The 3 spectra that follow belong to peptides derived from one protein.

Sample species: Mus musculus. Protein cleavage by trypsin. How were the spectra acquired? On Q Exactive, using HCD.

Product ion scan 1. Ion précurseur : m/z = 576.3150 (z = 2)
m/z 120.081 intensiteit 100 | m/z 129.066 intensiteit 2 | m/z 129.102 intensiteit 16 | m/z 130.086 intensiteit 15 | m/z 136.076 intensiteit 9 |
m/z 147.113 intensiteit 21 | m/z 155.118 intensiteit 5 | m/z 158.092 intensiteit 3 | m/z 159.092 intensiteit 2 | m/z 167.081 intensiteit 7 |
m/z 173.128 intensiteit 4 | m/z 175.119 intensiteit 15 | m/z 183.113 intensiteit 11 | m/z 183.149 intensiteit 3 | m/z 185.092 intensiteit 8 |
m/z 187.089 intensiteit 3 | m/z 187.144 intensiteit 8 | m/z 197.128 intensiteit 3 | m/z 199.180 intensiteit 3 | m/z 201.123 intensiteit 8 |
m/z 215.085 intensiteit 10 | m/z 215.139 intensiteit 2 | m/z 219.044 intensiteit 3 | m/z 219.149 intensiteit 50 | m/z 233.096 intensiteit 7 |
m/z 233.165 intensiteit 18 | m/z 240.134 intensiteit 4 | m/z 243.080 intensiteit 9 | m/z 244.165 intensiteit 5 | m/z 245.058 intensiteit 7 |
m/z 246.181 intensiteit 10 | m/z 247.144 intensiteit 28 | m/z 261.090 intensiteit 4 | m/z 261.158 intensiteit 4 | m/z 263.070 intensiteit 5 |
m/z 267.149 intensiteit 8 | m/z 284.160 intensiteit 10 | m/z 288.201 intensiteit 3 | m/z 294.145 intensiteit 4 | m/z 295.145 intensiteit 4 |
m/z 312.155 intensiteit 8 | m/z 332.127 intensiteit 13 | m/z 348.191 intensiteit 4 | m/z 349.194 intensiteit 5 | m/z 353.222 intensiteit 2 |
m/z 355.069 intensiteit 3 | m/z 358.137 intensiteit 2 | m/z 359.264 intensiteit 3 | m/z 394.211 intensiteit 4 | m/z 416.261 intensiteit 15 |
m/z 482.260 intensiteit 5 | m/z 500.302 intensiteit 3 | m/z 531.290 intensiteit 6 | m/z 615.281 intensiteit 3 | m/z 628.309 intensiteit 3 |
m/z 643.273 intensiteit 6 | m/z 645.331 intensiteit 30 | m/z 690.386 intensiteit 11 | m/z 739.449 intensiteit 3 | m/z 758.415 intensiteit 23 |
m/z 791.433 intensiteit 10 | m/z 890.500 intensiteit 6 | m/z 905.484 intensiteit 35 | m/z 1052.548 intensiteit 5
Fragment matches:
| m/z | ion |
|---|---|
| 120.081 | imm. F |
| 158.092 | y1-NH3 |
| 175.119 | y1 |
| 219.149 | a2 |
| 233.165 | FI-CO internal |
| 247.144 | b2 |
| 261.158 | FI internal |
| 267.149 | FF-CO internal |
| 288.201 | y2 |
| 295.145 | FF internal |
| 358.137 | NDQ internal |
| 394.211 | b3 |
| 416.261 | y3 |
| 531.290 | y4 |
| 628.309 | y5-NH3 |
| 645.331 | y5 |
| 758.415 | y6 |
| 905.484 | y7 |
| 1052.548 | y8 |
Peptide call: VFFINDQLR - 99%

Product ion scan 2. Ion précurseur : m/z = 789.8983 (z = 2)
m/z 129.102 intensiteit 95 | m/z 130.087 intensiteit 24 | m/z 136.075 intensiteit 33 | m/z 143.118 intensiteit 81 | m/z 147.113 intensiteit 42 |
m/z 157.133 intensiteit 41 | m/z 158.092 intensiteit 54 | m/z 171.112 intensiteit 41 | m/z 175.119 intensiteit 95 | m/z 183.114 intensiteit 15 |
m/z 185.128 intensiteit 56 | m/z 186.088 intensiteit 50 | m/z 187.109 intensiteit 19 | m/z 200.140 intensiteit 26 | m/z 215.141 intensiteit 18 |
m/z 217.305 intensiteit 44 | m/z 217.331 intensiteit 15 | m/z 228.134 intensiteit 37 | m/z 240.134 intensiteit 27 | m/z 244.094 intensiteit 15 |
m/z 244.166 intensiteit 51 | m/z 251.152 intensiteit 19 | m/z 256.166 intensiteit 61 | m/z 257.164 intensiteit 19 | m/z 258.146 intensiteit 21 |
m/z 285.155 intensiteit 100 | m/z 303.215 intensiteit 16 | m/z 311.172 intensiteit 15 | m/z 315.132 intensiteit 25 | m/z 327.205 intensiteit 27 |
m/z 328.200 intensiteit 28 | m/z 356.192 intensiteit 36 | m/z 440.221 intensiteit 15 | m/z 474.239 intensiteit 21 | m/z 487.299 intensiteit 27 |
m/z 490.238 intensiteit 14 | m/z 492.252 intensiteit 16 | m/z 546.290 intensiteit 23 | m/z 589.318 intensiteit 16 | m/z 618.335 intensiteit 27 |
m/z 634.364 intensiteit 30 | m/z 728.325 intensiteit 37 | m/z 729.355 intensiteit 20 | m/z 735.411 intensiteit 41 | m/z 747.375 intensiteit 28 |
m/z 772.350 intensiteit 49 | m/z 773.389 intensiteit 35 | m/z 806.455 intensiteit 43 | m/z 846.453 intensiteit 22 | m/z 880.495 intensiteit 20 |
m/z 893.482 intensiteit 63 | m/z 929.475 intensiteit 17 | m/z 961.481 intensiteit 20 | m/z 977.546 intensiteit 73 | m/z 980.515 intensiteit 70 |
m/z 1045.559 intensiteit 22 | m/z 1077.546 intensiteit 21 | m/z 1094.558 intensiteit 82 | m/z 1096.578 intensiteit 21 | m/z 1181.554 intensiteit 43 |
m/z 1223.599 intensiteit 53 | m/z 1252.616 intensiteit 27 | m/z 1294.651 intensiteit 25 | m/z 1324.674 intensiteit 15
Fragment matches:
| m/z | ion |
|---|---|
| 129.102 | y1-H2O |
| 130.087 | y1-NH3 |
| 143.118 | a2 |
| 147.113 | y1 |
| 171.112 | b2 |
| 244.166 | y2 |
| 285.155 | b3 |
| 315.132 | NAE internal |
| 328.200 | a4 |
| 356.192 | b4 |
| 487.299 | y4 |
| 492.252 | TFSR internal |
| 634.364 | y5 |
| 735.411 | y6 |
| 806.455 | y7 |
| 893.482 | y8 |
| 980.515 | y9 |
| 1094.558 | y10 |
| 1223.599 | y11 |
Peptide call: GLNAENSSATFSRPK - 99%

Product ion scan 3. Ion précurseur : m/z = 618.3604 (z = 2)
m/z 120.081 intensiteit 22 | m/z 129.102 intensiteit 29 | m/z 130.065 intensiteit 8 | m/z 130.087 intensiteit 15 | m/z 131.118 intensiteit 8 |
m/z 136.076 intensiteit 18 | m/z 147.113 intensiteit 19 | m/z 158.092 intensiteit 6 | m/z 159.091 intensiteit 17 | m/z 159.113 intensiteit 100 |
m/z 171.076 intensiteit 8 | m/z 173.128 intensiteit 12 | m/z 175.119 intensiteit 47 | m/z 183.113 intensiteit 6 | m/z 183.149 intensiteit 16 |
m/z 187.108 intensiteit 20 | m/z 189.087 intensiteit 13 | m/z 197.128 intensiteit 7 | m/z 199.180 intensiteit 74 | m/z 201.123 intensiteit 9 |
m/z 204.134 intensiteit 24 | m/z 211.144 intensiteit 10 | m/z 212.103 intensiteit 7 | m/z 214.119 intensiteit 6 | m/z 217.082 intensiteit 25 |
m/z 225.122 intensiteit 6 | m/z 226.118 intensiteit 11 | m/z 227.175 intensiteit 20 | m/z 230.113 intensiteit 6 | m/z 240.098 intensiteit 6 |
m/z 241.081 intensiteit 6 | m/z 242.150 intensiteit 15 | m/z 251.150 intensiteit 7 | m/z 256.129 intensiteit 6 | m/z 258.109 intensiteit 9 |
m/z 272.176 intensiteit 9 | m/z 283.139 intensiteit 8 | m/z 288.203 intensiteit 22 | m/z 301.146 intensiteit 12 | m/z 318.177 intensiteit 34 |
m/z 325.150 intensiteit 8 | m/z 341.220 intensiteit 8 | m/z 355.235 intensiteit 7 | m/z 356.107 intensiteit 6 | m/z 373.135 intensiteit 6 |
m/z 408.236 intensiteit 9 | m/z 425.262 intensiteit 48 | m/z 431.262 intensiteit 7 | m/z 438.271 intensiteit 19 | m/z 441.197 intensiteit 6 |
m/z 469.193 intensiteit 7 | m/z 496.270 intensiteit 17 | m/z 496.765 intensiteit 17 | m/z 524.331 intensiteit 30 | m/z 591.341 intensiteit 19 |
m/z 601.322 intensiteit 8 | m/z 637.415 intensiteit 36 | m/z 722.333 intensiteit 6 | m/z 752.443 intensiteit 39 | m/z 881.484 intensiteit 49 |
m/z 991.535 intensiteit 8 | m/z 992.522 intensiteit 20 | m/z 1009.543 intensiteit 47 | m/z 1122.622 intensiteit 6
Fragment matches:
| m/z | ion |
|---|---|
| 158.092 | y1-NH3 |
| 175.119 | y1 |
| 199.180 | a2 |
| 227.175 | b2 |
| 230.113 | QE-CO internal |
| 240.098 | QE-H2O internal |
| 242.150 | LQ internal |
| 251.150 | HI internal |
| 258.109 | QE internal |
| 288.203 | y2 |
| 355.235 | b3 |
| 373.135 | QED internal |
| 408.236 | y3-NH3 |
| 425.262 | y3 |
| 496.270 | y8-H2O++ |
| 496.765 | y8-NH3++ |
| 524.331 | y4 |
| 637.415 | y5 |
| 752.443 | y6 |
| 881.484 | y7 |
| 991.535 | y8-H2O |
| 992.522 | y8-NH3 |
| 1009.543 | y8 |
| 1122.622 | y9 |
Peptide call: LLQEDLVHIR - 99%

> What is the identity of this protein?
Pleckstrin homology domain-containing family A member 7 (Plekha7, Q3UIL6).

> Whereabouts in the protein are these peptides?
VFFINDQLR (24-32), LLQEDLVHIR (749-758), GLNAENSSATFSRPK (1038-1052).

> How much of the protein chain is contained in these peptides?
The peptides include 34 of the 1118 residues of the protein (3%).